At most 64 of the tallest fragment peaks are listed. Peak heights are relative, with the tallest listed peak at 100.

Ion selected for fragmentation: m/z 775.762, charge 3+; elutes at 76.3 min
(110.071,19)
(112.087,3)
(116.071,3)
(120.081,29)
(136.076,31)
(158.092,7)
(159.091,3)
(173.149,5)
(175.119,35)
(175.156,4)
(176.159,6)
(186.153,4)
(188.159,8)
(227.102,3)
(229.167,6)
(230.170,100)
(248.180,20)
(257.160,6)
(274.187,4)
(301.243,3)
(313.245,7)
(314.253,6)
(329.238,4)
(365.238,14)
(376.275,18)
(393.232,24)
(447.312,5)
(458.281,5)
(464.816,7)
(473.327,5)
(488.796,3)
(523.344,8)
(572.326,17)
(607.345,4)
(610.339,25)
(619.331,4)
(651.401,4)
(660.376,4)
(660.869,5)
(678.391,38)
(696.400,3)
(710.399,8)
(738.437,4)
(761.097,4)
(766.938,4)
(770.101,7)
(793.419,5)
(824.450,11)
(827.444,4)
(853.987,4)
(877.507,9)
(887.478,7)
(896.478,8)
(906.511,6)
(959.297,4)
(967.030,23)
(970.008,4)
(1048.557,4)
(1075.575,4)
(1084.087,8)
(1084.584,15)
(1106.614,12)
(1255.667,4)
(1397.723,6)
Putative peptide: (tmt)-YPEK(tmt)QDTVIDGSFIVR
Confidence: tentative
Competing matches: (tmt)-YPEK(tmt)QDTVLDGSFIVR (tentative)
Peak assignments for the first candidate: 230.170: cleaved tag; 678.391: y(6); 175.119: y(1); 136.076: imm. Y; 120.081: imm. F; 610.339: b(6)^2; 393.232: b(1); 967.030: y(15)^2; 365.238: a(1); 1106.614: y(10); 824.450: b(10)^2; 710.399: b(8)^2; 896.478: b(12)^2; 887.478: b(12)-18^2; 158.092: y(1)-17; 257.160: y(2)-17; 906.511: y(8); 660.869: b(7)^2; 793.419: y(7); 827.444: int PEK(tmt)QD; 619.331: b(3); 766.938: b(9)^2; 660.376: y(6)-18; 853.987: y(13)^2; 970.008: b(13)^2; 274.187: y(2); 227.102: int PE; 112.087: imm. R-17; 488.796: b(4)^2

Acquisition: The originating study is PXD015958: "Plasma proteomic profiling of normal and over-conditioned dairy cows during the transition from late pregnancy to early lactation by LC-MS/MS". This sample is of Bos taurus origin. The sample: strain: Holstein; material: blood plasma. Digestion was done with trypsin. These spectra were measured on Q Exactive Plus.